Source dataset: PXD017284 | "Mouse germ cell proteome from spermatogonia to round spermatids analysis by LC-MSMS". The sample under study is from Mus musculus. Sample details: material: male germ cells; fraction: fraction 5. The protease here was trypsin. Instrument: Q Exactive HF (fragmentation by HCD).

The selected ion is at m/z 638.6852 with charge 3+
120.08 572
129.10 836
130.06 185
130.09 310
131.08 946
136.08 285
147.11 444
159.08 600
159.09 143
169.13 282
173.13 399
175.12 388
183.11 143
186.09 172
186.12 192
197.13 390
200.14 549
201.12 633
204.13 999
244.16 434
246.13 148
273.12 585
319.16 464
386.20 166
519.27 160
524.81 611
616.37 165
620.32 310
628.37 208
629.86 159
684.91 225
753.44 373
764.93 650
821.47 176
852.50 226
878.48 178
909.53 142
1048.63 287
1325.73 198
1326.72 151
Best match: SANIC[Carbamidomethyl]IGRPVLLTSLDGK
Confidence in the match: confident
Lower-ranked matches: n/a
Calculated mass: 1913.0404 Da; Matched intensity: 65%; Protein: ATPase family gene 2 protein homolog A (Afg2a, Q3UMC0); Location: 76-93; Protein's organism: Mus musculus; Precursor neutral mass: 1913.034 Da; Residues the ladder does not order: S1-A2, G7-L12, S14-L15
Annotated peaks:
- 129.10: y(1)-H2O
- 130.09: y(1)-NH3
- 131.08: a(2)
- 147.11: y(1)
- 159.08: b(2)
- 169.13: internal-PV-CO
- 173.13: internal-SL-CO
- 183.11: internal-SL-H2O
- 186.09: internal-AN
- 186.12: y(2)-H2O
- 197.13: internal-PV
- 201.12: internal-SL
- 204.13: y(2)
- 273.12: b(3)
- 319.16: y(3)
- 386.20: b(4)
- 519.27: y(5)
- 620.32: y(6)
- 628.37: y(12)²⁺
- 684.91: y(13)²⁺
- 764.93: y(14)²⁺
- 821.47: y(15)²⁺
- 878.48: y(16)²⁺